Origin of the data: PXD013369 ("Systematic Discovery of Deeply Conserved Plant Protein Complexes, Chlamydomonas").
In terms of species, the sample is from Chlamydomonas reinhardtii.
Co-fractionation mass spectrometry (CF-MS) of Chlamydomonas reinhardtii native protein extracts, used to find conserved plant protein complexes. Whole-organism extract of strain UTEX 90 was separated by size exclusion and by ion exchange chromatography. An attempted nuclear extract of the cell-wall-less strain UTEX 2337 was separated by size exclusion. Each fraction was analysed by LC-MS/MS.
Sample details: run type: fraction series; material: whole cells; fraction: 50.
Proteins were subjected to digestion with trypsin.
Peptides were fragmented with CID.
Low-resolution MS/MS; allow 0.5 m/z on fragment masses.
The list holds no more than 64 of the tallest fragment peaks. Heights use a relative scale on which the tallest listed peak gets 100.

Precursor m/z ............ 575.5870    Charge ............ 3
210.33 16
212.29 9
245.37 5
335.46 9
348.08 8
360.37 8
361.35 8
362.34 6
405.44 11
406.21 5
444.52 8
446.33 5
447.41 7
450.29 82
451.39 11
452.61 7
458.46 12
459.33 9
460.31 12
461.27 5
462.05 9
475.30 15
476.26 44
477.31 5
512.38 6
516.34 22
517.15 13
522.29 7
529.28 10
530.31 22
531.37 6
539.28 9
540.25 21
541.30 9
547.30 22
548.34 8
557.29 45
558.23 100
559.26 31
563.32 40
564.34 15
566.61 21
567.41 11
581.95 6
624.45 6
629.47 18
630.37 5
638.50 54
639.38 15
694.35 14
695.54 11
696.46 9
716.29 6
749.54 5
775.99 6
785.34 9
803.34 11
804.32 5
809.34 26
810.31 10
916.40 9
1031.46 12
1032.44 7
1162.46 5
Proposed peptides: {"KEEEEASIDMLDC[+57.0215]R": "99%"}
Mods: carbamidomethylation on C13
Elemental formula: C68H113N19O29S2
Theoretical neutral mass: 1723.7393 Da
Backbone bonds with an ion: 7 of 13
Source protein: tRNA-binding domain-containing protein (CHLRE_03g145967v5, A0A2K3DVD7)
Observed mass: 1723.739 Da
Order taken from the database: K1-A6, D12-C13
Fragment ions:
- y6^2+, 405.44
- y3, 450.29
- y3 13C, 451.39
- y7^2+, 462.05
- b4 or b9^2+, 516.34
- y4, 563.32
- y4 13C, 564.34
- b10^2+, 581.95
- b11-18^2+, 629.47
- b11^2+, 638.50
- y5, 694.35
- b6, 716.29
- b13^2+, 775.99
- b7-18, 785.34
- b7, 803.34
- b7 13C, 804.32
- y6, 809.34
- y6 13C, 810.31
- b8, 916.40
- b9, 1031.46
- b9 13C, 1032.44
- b10, 1162.46